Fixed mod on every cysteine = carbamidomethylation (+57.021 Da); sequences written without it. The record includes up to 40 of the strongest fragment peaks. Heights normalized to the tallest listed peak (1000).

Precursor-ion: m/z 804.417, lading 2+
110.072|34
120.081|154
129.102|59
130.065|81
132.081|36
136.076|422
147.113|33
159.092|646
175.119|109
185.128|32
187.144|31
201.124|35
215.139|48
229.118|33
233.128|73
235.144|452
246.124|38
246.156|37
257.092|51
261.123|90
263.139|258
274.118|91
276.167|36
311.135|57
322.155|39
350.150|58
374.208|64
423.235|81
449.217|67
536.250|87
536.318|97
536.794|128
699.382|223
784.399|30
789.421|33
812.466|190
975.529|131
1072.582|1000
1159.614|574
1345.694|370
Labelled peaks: y2 +SR[Methyl] 276.167, y3 +F 423.235, y4 +I 536.318, y5 +Y 699.382, y6 +L 812.466, y7 +Y 975.529, y8 +P 1072.582, y8++ 536.794, y9 +S 1159.614, y10 +W 1345.694, b2 +VY 263.139, b3 +W 449.217, b4 +S 536.250, a2 235.144, internal-PY-CO 233.128, internal-WS-CO 246.124, internal-PY 261.123, internal-WS 274.118, internal-YW-CO 322.155, internal-YW 350.150, internal-PYL 374.208, immonium F 120.081, immonium Y 136.076, immonium W 159.092
Top hit: VYWSPYLYIFSR[Methyl] (0.50)
Measured neutral mass: 1606.819 Da

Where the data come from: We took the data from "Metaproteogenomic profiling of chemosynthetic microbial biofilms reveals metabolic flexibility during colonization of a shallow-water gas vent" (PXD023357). Recorded for this sample: organism: microbial mat metagenome (Epsilon- and Gammaproteobacteria); material: filamentous microbial biofilm; setting: shallow-water marine gas vent, about 3 m depth; extract: total protein, Laemmli buffer and urea, in-gel trypsin digest; method: label-free nanoLC-MS/MS, C18, Q Exactive HF, data-dependent acquisition. Protease: trypsin.